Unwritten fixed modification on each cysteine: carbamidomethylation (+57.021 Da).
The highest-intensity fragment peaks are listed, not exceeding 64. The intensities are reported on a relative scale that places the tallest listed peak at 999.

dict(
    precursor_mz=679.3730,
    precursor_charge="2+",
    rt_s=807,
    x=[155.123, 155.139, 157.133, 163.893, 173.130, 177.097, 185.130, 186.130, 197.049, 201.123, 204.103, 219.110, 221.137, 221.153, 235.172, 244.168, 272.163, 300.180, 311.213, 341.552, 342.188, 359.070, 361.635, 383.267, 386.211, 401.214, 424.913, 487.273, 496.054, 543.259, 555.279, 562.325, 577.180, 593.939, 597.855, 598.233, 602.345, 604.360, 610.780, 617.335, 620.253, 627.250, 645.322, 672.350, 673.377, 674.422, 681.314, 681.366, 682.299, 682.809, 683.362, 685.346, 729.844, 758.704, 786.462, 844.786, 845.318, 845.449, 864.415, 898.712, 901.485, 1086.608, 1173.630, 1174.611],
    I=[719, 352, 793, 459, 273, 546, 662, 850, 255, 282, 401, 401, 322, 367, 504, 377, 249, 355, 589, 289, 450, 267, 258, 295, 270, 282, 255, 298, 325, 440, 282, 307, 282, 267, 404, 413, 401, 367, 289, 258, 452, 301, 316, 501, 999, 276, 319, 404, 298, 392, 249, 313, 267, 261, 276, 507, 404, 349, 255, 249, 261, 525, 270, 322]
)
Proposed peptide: LASGGADLALGGVEK
Est. probability: 0.99
Calculated monoisotopic mass: 1356.7249 Da; Explained intensity: 20%; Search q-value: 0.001; Measured neutral mass: 1356.731 Da
Interpreted peaks: 673.38 [y7] | 157.13 [a2] | 185.13 [b2] | 602.35 [y6] | 244.17 [a3] | 685.35 [b8] | 786.46 [y8] | 386.21 [b5] | 1173.63 [y13] | 901.49 [y9] | 272.16 [b3]

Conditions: Enzyme used for proteolysis: trypsin.